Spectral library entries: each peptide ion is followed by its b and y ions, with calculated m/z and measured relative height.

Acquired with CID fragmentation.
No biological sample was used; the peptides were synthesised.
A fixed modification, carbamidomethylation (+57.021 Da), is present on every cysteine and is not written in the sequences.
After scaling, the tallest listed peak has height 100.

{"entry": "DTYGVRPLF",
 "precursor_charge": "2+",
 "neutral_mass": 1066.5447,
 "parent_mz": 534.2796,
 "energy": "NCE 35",
 "peaks": [[902.47, 19, "b8"], [851.48, 54, "y7"], [692.34, 60, "b6"], [688.41, 92, "y6"], [631.39, 29, "y5"], [476.77, 4, "y8 2+"], [451.74, 10, "b8 2+"], [437.17, 27, "b4"], [426.24, 100, "y7 2+"], [380.15, 8, "b3"], [376.22, 60, "y3"], [316.20, 1, "y5 2+"], [279.17, 2, "y2"], [217.08, 16, "b2"], [166.09, 6, "y1"]]}

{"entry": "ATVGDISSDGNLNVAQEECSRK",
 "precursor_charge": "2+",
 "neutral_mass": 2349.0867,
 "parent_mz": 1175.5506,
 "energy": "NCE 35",
 "peaks": [[1906.89, 2, "y17"], [1793.81, 7, "y16"], [1706.78, 5, "y15"], [1671.78, 5, "b17"], [1619.74, 8, "y14"], [1542.74, 2, "b16"], [1504.72, 55, "y13"], [1447.70, 7, "y12"], [1414.68, 5, "b15"], [1343.64, 4, "b14"], [1333.65, 13, "y11"], [1244.58, 5, "b13"], [1220.57, 28, "y10"], [1140.03, 5, "y21 2+"], [1130.53, 20, "b12"], [1106.53, 12, "y9"], [1039.97, 6, "y19 2+"], [1017.45, 4, "b11"], [1011.46, 4, "y18 2+"], [1007.46, 55, "y8"], [953.95, 100, "y17 2+"], [936.42, 22, "y7"], [897.41, 22, "y16 2+"], [853.89, 6, "y15 2+"], [846.38, 24, "b9"], [810.38, 9, "y14 2+"], [808.36, 22, "y6"], [752.86, 16, "y13 2+"], [731.36, 4, "b8"], [679.32, 18, "y5"], [667.33, 2, "y11 2+"], [557.29, 7, "b6"], [550.28, 12, "y4"], [444.21, 2, "b5"]]}

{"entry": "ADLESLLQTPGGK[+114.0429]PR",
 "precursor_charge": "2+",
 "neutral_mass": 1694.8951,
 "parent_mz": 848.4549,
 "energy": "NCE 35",
 "peaks": [[1424.74, 6, "b13"], [1267.71, 5, "y11"], [1182.60, 1, "b12"], [1180.68, 4, "y10"], [1068.56, 7, "b10"], [1067.60, 25, "y9"], [971.50, 22, "b9"], [954.51, 38, "y8"], [870.46, 6, "b8"], [826.45, 55, "y7"], [755.42, 8, "y13 2+"], [742.40, 16, "b7"], [725.41, 100, "y6"], [698.88, 1, "y12 2+"], [634.36, 2, "y11 2+"], [629.31, 13, "b6"], [628.35, 6, "y5"], [571.33, 4, "y4"], [516.23, 2, "b5"], [514.31, 3, "y3"], [429.20, 2, "b4"], [272.17, 5, "y2"]]}

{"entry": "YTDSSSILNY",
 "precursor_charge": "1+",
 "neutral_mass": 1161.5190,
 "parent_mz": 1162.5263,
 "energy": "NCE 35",
 "peaks": [[999.46, 7, "y9"], [981.45, 100, "b9"], [898.42, 6, "y8"], [867.41, 72, "b8"], [783.39, 10, "y7"], [754.33, 64, "b7"], [696.36, 6, "y6"], [641.24, 12, "b6"], [609.32, 8, "y5"], [554.21, 7, "b5"], [522.29, 5, "y4"], [467.18, 8, "b4"], [409.21, 3, "y3"], [380.15, 5, "b3"]]}

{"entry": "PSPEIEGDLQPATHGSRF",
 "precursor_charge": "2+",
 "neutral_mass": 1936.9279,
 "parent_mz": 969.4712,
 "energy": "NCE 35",
 "peaks": [[1529.72, 2, "b15"], [1527.76, 4, "y14"], [1472.70, 7, "b14"], [1414.67, 13, "y13"], [1335.64, 3, "b13"], [1285.63, 23, "y12"], [1234.59, 5, "b12"], [1228.61, 4, "y11"], [1113.58, 27, "y10"], [1066.51, 23, "b10"], [1000.50, 14, "y9"], [938.45, 9, "b9"], [920.94, 8, "y17 2+"], [886.93, 13, "b17 2+"], [877.43, 100, "y16 2+"], [872.44, 90, "y8"], [825.36, 17, "b8"], [775.38, 2, "y7"], [765.37, 2, "b15 2+"], [764.38, 6, "y14 2+"], [710.34, 2, "b7"], [707.84, 2, "y13 2+"], [704.35, 10, "y6"], [653.31, 7, "b6"], [603.30, 12, "y5"], [524.27, 4, "b5"], [466.24, 8, "y4"], [411.19, 4, "b4"], [409.22, 2, "y3"]]}

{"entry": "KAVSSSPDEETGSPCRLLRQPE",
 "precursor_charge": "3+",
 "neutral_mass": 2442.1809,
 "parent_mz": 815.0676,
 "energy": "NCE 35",
 "peaks": [[1372.62, 1, "b14"], [1255.66, 2, "y10"], [1168.63, 2, "y9"], [1158.05, 91, "y21 2+"], [1148.57, 7, "b21 2+"], [1131.52, 2, "b11"], [1122.53, 89, "y20 2+"], [1100.04, 11, "b20 2+"], [1073.00, 100, "y19 2+"], [1071.57, 4, "y8"], [1036.02, 13, "b19 2+"], [1030.47, 13, "b10"], [1029.48, 44, "y18 2+"], [985.97, 38, "y17 2+"], [957.96, 3, "b18 2+"], [942.45, 56, "y16 2+"], [911.54, 2, "y7"], [901.43, 5, "b9"], [893.92, 6, "y15 2+"], [844.88, 1, "b16 2+"], [836.41, 39, "y14 2+"], [772.38, 23, "b8"], [771.89, 14, "y13 2+"], [766.83, 11, "b15 2+"], [755.44, 5, "y6"], [707.37, 15, "y12 2+"], [686.82, 8, "b14 2+"], [657.36, 5, "b7"], [656.84, 5, "y11 2+"], [642.36, 12, "y5"], [638.29, 1, "b13 2+"], [628.33, 3, "y10 2+"], [584.82, 3, "y9 2+"], [566.26, 2, "b11 2+"], [560.30, 3, "b6"], [536.29, 1, "y8 2+"], [529.27, 4, "y4"], [473.27, 3, "b5"], [456.27, 2, "y7 2+"], [386.24, 3, "b4"], [373.17, 3, "y3"], [299.21, 2, "b3"], [245.11, 1, "y2"]]}

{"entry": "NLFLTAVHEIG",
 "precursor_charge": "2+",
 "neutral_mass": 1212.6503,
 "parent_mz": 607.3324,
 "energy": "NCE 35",
 "peaks": [[1025.54, 31, "b9"], [986.53, 32, "y9"], [896.50, 5, "b8"], [839.46, 29, "y8"], [759.44, 12, "b7"], [726.38, 23, "y7"], [660.37, 5, "b6"], [625.33, 11, "y6"], [589.33, 17, "b5"], [569.82, 100, "b10 2+"], [554.29, 27, "y5"], [550.31, 6, "y10 2+"], [513.27, 29, "b9 2+"], [493.77, 2, "y9 2+"], [488.29, 12, "b4"], [455.22, 15, "y4"], [448.75, 1, "b8 2+"], [375.20, 24, "b3"], [228.13, 9, "b2"]]}

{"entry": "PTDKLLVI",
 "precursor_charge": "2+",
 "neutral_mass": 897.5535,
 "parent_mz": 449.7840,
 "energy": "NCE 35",
 "peaks": [[801.51, 3, "y7"], [767.47, 20, "b7"], [700.46, 5, "y6"], [668.40, 11, "b6"], [555.31, 3, "b5"], [442.23, 2, "b4"], [384.24, 100, "b7 2+"], [334.70, 4, "b6 2+"], [231.17, 8, "y2"], [199.11, 2, "b2"], [132.10, 3, "y1"]]}

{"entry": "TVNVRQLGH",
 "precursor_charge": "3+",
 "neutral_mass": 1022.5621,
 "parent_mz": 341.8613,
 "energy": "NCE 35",
 "peaks": [[461.76, 6, "y8 2+"], [412.23, 100, "y7 2+"], [355.21, 3, "y6 2+"], [201.12, 10, "b2"], [156.08, 2, "y1"]]}

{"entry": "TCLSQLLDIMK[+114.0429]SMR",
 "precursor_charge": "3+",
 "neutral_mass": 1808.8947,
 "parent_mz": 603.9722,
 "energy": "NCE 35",
 "peaks": [[1220.65, 2, "y9"], [1107.56, 2, "y8"], [1044.54, 3, "b9"], [994.48, 13, "y7"], [931.46, 12, "b8"], [879.45, 6, "y6"], [854.93, 7, "y13 2+"], [818.40, 1, "b13 2+"], [816.43, 5, "b7"], [774.92, 100, "y12 2+"], [766.37, 27, "y5"], [752.88, 2, "b12 2+"], [718.37, 45, "y11 2+"], [709.36, 6, "b11 2+"], [703.34, 13, "b6"], [674.86, 3, "y10 2+"], [635.33, 20, "y4"], [610.83, 1, "y9 2+"], [590.26, 4, "b5"], [554.29, 12, "y8 2+"], [497.74, 13, "y7 2+"], [462.20, 2, "b4"], [440.23, 15, "y6 2+"], [393.19, 18, "y3"], [383.69, 8, "y5 2+"], [375.17, 7, "b3"], [318.17, 2, "y4 2+"], [306.16, 6, "y2"], [262.09, 13, "b2"], [175.12, 1, "y1"]]}

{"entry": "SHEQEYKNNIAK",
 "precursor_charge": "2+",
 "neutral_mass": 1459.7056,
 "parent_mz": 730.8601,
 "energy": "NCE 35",
 "peaks": [[1314.61, 17, "b11"], [1243.57, 83, "b10"], [1236.62, 100, "y10"], [1130.49, 19, "b9"], [1107.58, 81, "y9"], [1016.44, 9, "b8"], [979.52, 43, "y8"], [902.40, 66, "b7"], [850.48, 78, "y7"], [774.31, 94, "b6"], [687.41, 93, "y6"], [657.81, 85, "b11 2+"], [622.29, 35, "b10 2+"], [618.81, 70, "y10 2+"], [611.24, 99, "b5"], [565.75, 30, "b9 2+"], [559.32, 36, "y5"], [554.29, 10, "y9 2+"], [508.73, 3, "b8 2+"], [482.20, 35, "b4"], [445.28, 46, "y4"], [425.74, 5, "y7 2+"], [387.66, 4, "b6 2+"], [354.14, 58, "b3"], [331.23, 11, "y3"], [225.10, 77, "b2"], [218.15, 16, "y2"]]}